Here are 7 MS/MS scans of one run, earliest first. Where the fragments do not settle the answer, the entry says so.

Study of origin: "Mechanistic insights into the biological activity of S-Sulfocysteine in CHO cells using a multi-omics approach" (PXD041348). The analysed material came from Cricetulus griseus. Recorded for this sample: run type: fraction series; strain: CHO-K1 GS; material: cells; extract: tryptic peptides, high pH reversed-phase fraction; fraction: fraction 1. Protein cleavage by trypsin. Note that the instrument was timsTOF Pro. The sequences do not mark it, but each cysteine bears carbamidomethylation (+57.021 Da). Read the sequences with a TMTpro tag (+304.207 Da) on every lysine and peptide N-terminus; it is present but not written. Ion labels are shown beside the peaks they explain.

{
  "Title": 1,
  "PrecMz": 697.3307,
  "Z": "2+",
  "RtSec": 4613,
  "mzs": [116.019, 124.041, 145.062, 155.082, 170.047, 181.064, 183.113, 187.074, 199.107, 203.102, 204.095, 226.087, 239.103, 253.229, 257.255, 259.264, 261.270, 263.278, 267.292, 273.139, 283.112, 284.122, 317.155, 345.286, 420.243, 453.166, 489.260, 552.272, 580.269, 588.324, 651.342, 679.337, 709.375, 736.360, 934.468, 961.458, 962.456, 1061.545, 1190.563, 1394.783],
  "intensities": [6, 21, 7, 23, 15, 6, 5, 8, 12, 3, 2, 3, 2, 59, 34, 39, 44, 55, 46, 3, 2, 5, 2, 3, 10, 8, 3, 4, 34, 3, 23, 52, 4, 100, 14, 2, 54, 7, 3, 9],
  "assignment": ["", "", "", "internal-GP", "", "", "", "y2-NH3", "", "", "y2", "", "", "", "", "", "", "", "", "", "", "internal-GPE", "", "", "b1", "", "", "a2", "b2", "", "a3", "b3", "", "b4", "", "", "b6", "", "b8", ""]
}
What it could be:
* DCVGPEVENA	99%
Explained intensity: 43%

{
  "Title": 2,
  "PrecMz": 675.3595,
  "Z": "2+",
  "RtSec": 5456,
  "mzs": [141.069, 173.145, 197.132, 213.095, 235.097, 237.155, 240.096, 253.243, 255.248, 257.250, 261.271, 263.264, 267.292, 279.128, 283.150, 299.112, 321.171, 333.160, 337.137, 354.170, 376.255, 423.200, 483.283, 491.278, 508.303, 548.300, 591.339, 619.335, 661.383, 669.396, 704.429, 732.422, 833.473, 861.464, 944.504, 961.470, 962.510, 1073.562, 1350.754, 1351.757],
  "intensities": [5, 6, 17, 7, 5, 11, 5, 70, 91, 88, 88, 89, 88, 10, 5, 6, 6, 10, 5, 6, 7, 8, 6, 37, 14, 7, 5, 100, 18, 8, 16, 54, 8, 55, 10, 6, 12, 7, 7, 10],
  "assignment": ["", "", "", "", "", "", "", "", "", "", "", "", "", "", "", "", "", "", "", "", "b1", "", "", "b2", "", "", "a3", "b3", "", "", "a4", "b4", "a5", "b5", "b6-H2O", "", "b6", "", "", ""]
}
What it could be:
* ADQIETQQL	90%
Explained intensity: 30%

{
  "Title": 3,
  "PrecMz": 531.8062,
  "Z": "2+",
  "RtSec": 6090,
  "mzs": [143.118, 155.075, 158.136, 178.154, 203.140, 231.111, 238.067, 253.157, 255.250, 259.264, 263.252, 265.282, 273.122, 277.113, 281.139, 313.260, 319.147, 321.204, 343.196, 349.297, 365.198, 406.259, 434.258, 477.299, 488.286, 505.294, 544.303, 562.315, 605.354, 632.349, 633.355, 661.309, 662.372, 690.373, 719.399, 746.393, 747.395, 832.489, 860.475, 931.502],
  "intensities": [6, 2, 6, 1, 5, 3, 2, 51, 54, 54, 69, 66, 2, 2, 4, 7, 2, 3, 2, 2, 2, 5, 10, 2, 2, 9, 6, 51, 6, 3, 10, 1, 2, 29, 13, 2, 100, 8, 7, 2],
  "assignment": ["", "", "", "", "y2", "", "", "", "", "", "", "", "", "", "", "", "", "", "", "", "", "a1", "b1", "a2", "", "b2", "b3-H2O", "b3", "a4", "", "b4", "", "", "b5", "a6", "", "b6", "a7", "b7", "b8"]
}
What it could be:
* EAGAGGLAI	99%
Explained intensity: 43%

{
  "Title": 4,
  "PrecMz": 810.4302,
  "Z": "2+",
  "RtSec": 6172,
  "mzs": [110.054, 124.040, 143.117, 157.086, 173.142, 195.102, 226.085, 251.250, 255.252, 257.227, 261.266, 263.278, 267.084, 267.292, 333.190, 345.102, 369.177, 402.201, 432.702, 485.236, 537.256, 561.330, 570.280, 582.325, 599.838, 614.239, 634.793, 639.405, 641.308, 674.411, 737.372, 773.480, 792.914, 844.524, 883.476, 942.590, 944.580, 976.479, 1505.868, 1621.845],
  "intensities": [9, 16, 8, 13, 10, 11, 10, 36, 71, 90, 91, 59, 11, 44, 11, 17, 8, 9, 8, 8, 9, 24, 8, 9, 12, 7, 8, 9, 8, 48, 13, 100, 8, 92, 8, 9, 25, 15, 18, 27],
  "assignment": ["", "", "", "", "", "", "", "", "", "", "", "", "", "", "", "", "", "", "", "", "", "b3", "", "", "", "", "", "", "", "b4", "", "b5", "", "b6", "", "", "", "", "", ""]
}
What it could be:
* QGAIVAVTGDGVND	40%

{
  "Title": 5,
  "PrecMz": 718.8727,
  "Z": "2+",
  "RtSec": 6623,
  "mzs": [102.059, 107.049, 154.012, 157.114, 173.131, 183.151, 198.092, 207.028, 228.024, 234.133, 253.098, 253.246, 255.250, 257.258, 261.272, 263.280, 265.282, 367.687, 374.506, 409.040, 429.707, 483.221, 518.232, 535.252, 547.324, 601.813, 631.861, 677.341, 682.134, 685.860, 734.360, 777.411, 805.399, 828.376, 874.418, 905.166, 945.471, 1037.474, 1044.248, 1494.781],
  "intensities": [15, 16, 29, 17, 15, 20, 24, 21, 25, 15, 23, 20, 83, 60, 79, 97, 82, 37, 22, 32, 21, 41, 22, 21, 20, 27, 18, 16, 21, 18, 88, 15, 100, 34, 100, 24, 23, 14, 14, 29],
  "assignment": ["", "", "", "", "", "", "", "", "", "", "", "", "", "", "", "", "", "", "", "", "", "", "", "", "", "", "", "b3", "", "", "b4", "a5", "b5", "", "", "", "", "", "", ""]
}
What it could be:
* DEQGACAVLAV	40%

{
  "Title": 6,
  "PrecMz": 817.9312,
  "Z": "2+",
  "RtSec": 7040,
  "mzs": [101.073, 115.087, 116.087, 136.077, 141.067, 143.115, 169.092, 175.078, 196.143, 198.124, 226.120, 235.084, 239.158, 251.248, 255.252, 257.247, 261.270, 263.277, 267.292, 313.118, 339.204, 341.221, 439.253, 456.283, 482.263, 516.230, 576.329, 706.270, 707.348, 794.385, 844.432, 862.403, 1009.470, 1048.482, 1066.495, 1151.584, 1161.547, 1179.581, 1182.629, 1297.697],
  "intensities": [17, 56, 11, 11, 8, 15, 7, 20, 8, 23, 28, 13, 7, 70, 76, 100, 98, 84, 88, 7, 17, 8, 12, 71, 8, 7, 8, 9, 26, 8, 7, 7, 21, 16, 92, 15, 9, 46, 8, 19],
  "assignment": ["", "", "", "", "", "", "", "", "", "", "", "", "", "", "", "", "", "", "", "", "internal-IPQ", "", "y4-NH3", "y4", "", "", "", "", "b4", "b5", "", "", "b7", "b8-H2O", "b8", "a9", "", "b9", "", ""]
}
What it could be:
* EGTDSSQGIPQLV	85%
Explained intensity: 28%

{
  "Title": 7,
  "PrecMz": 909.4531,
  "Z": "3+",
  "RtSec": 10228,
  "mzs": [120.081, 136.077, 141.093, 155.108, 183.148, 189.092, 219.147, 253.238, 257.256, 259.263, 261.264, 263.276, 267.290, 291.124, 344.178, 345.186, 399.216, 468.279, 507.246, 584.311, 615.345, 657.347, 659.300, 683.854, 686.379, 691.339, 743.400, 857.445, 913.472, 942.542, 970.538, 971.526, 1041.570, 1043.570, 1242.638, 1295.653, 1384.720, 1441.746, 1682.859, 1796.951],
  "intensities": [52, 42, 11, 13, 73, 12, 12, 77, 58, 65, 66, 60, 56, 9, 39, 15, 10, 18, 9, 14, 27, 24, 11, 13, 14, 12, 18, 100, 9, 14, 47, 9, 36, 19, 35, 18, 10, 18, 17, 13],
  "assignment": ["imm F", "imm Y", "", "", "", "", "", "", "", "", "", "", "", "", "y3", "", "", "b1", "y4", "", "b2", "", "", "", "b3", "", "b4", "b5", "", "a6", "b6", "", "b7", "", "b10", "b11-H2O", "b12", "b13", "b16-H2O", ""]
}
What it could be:
* YFAGNLASGGAAGATSLCFVYPLD	99%
Explained intensity: 44%